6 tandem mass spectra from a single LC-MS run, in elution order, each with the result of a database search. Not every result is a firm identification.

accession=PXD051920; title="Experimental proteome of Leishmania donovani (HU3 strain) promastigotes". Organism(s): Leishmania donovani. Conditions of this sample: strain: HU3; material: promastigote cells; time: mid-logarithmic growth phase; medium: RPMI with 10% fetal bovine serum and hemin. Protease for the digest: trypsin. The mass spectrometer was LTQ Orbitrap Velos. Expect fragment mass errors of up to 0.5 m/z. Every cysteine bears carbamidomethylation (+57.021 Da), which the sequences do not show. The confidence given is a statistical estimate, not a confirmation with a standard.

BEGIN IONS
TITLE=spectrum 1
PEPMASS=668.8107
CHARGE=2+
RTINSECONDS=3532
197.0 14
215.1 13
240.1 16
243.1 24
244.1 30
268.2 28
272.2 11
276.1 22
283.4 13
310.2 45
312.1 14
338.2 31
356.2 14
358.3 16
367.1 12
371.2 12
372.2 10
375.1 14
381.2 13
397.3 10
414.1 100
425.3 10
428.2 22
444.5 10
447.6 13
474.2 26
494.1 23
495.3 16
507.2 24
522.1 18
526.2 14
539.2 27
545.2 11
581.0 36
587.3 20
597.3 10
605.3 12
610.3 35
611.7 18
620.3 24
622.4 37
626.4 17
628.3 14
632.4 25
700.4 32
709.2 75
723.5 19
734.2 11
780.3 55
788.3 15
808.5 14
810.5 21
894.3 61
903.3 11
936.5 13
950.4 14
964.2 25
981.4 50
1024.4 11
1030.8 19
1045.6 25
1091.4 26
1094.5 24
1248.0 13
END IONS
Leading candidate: no confident match
Observed mass: 1335.607 Da

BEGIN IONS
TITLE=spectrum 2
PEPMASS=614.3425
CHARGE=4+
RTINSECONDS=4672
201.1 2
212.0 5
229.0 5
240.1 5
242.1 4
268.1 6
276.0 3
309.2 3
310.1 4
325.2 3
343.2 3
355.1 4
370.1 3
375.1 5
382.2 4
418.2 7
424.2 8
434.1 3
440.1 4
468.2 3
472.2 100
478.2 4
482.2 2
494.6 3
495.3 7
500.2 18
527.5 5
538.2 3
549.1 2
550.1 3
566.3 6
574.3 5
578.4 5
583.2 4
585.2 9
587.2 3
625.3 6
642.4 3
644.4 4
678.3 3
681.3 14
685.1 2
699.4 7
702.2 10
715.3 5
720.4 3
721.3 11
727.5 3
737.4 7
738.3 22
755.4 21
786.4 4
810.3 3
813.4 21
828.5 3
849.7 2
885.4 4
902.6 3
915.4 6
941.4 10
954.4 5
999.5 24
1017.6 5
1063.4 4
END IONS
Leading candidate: unassigned
Observed mass: 2453.341 Da

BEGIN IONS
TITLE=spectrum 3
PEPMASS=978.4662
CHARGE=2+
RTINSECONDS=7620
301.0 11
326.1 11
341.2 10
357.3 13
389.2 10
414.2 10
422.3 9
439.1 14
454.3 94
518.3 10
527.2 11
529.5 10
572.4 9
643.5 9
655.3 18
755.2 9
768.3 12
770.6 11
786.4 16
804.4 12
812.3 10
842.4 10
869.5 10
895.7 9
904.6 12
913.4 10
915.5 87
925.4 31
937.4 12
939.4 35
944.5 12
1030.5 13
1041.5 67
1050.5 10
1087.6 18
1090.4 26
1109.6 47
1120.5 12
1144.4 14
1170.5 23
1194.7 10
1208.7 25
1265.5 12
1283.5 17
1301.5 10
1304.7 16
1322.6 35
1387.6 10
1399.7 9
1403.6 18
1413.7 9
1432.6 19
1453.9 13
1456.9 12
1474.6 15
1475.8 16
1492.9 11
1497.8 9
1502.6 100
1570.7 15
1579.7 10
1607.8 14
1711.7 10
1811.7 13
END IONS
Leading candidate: YGQDAVNVGDEGGFAPPIK and a sodium ion in place of a proton (+21.982 Da), position not fixed by the fragments [90%]
Observed mass: 1954.918 Da
Ion assignments:
b15	1502.6
y4	454.3
y9	915.5
b10	1041.5
y11	1109.6
y13	1322.6
y12	1208.7
b11	1170.5
y14-H2O or a14	1403.6
y8	786.4
y15-NH3	1475.8
y13-H2O	1304.7
y16	1607.8
y3	357.3
b9	904.6
y16(2+)	804.4
y8-H2O	768.3
y15	1492.9
b14-H2O	1413.7

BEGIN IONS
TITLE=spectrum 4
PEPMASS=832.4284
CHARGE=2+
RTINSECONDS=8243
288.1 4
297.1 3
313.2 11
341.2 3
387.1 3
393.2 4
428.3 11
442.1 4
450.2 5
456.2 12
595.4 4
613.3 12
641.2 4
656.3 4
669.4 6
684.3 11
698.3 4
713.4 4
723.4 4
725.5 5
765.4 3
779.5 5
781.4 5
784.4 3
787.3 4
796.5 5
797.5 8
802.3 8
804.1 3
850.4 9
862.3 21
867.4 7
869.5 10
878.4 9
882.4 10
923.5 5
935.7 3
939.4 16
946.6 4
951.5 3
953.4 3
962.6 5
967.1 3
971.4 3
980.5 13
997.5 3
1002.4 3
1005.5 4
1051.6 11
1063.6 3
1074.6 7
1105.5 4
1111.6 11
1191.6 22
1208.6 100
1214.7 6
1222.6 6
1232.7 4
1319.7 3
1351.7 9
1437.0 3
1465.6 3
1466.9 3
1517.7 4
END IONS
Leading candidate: VVNE[+14.0157]PTAAALAYGMDK [90%]
Calculated mass: 1662.8287 Da | Observed mass: 1662.842 Da
Ion assignments:
y12	1208.6
y12-NH3	1191.6
y9	939.4
b10	980.5
b4	456.2
y5	613.3
b11	1051.6
a4	428.3
y6	684.3
y11	1111.6
b3	313.2
b9-NH3 or y8-H2O	850.4
y13	1351.7
y7	797.5
b9	867.4
b12	1214.7
y4	450.2
b10-H2O	962.6
b8	796.5
b7	725.5
b15	1517.7
y3	393.2
y14	1465.6

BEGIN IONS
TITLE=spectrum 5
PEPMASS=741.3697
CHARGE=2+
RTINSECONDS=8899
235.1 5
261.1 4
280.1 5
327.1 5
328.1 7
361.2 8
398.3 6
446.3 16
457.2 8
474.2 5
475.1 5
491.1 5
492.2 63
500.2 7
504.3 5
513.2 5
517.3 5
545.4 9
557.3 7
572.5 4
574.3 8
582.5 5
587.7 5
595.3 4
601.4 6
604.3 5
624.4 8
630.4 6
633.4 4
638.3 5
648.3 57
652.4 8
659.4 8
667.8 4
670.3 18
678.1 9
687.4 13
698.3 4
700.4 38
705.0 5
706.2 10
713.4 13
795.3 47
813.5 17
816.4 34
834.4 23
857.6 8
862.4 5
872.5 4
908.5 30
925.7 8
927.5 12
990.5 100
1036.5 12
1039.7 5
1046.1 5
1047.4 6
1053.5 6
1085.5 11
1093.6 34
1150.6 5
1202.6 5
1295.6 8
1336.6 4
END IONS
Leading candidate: AGPYGQLFRPDNF [99%]
Calculated mass: 1480.7099 Da | Observed mass: 1480.725 Da
Ion assignments:
b9	990.5
y4	492.2
y5	648.3
y6	795.3
y9	1093.6
b8-H2O	816.4
y7	908.5
b8	834.4
b7-NH3	670.3
b5	446.3
b7	687.4
y8	1036.5
y12(2+)	706.2
b6	574.3
a4	361.2
b6-NH3	557.3
y6(2+)	398.3
y5-H2O	630.4
y4-NH3	475.1
b11	1202.6
y2	280.1
y4-H2O	474.2
y11-NH3	1336.6

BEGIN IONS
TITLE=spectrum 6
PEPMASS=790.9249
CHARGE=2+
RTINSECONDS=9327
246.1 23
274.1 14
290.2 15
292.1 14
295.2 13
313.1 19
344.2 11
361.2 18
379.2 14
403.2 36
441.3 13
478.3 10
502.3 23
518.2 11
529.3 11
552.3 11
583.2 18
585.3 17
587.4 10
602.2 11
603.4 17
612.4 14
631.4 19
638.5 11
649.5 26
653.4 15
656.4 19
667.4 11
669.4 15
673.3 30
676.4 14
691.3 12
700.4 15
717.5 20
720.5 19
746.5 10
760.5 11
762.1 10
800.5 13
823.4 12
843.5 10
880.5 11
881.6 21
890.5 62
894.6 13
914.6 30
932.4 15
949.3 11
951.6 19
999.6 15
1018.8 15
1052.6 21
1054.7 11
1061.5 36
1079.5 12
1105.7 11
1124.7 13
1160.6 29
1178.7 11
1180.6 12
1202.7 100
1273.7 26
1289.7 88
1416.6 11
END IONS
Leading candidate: QYSPSQIGAFVLE[+14.0157]K [90%]
Calculated mass: 1579.8246 Da | Observed mass: 1579.835 Da
Ion assignments:
y11	1202.7
y12	1289.7
y8	890.5
b10-H2O	1061.5
y3	403.2
b6-H2O	673.3
b11-H2O	1160.6
y5	649.5
b12-H2O	1273.7
y4	502.3
y6	720.5
y5-H2O	631.4
b3-H2O	361.2
b9	932.4
y2	290.2
b3	379.2
b2-H2O	274.1
b2	292.1
b6	691.3
b10	1079.5
b11	1178.7
y10	1105.7
b8-H2O	843.5